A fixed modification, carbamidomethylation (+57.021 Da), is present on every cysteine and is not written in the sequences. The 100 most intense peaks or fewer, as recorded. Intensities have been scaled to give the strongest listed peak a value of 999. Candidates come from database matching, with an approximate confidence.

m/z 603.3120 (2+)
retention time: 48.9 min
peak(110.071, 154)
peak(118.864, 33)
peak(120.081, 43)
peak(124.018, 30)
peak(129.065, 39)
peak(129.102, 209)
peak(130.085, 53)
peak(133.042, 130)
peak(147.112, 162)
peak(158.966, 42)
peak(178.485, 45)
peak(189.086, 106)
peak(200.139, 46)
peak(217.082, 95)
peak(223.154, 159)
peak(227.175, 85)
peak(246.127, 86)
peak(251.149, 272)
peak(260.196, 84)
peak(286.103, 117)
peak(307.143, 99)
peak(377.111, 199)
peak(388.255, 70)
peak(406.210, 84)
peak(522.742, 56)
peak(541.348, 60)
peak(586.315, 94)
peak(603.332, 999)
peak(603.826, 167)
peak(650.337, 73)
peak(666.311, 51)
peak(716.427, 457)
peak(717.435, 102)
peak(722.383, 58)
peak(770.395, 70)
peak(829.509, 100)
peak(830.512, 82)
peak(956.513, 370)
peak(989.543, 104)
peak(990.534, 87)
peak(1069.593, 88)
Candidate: SECIGSALIQK, 98%
Modifications: only the fixed ones
Molecular formula: C50H88N14O18S
Theoretical neutral mass: 1204.6122 Da
Cleavages seen: 5 of 10
Source protein: Long-chain-fatty-acid--CoA ligase 1 (ACSL1, P33121)
Location: 130-140
Protein's organism: Homo sapiens
Specificity: one end was not made by the enzyme
Assigned peaks: 129.102 is y1-H2O; 130.085 is y1-NH3; 133.042 is C(cam) immonium; 147.112 is y1; 189.086 is a2; 217.082 is b2; 377.111 is b3; 388.255 is y3; 716.427 is y7; 717.435 is y7 isotope; 829.509 is y8; 830.512 is y8 isotope; 989.543 is y9

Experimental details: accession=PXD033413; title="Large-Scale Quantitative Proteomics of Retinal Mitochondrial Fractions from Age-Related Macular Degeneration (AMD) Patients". Organism of origin: Homo sapiens. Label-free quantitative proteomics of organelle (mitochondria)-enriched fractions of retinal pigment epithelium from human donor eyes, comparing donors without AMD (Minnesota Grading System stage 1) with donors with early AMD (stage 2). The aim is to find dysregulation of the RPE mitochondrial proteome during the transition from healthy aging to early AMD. Digested with trypsin. Analysis was carried out on Orbitrap Fusion Lumos.